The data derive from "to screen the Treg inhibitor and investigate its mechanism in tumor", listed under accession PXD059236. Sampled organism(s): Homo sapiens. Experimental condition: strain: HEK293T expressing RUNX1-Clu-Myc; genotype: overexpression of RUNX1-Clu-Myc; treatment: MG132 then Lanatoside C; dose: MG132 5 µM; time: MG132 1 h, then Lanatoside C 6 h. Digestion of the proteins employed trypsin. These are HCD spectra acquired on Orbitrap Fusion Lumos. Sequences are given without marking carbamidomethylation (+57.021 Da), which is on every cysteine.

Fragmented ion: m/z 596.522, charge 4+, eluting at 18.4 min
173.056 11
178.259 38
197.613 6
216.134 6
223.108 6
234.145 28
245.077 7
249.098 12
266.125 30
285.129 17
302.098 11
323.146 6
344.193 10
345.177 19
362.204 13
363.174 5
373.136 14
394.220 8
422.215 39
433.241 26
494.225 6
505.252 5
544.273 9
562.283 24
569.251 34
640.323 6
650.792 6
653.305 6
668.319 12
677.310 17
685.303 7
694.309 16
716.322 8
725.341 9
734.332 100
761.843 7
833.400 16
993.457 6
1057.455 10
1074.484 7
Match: HQGVM(ox)VGM(ox)GQKDSYVGDEAQSK - 0.99
Elemental formula: C97H155N29O37S2; Calculated monoisotopic mass: 2382.0580 Da; Cleavages seen: 16 of 21; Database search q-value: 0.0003; Measured neutral mass: 2382.059 Da; Residues whose order the peaks leave open: H1-Q2, M8-Q10, K11-D12, S21-K22
Labelled peaks: y2 = 234.145, y3 = 362.204, y4 = 433.241, y5 = 562.283, y6 = 677.310, y7 = 734.332, y8 = 833.400, b2 = 266.125, b3 = 323.146, b4 = 422.215, b5 = 569.251, b5 2+ = 285.129, b6 = 668.319, b7 = 725.341, b7 2+ = 363.174, b10 = 1057.455, b12 2+ = 650.792, b13 2+ = 694.309, y2-H2O = 216.134, y3-H2O = 344.193, y3-NH3 = 345.177, y5-H2O = 544.273, y7-H2O = 716.322, b2-NH3 = 249.098, b5-CH4SO = 505.252, b10-CH4SO = 993.457, b13-H2O 2+ = 685.303, a4 = 394.220, a6 = 640.323, int(GD) = 173.056, int(DE) = 245.077, int(GDE) = 302.098, int(GDEA) = 373.136, int(KDSY) = 494.225